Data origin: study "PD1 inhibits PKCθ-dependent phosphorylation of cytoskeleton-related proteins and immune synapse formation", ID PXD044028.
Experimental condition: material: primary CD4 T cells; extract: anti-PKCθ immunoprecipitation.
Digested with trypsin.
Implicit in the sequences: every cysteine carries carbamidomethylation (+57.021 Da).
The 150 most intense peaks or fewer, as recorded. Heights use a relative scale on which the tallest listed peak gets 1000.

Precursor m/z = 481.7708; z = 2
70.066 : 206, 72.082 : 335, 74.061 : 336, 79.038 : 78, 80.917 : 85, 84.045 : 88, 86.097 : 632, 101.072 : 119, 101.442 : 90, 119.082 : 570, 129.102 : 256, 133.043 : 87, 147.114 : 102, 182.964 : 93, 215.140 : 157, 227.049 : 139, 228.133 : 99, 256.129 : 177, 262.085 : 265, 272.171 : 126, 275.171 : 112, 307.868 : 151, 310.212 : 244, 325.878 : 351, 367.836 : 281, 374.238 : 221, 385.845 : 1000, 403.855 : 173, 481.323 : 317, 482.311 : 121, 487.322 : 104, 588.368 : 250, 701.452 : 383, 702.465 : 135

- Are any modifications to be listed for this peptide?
  No, none to report.

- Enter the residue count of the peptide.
  The peptide has 8 residues.

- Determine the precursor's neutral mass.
  Subtract 1.00728 from the m/z and multiply the result by 2: 961.527 Da.

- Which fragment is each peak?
  147.114 y1, 275.171 y2, 374.238 y3, 487.322 y4, 588.368 y5, 701.452 y6, 262.085 b2, 129.102 y1-H2O, 74.061 a1, 72.082 V immonium, 84.045 Q-NH3 immonium, 86.097 L/I immonium, 101.072 Q immonium, 133.043 C(cam) immonium

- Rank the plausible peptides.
  TCLTIVQK [secure]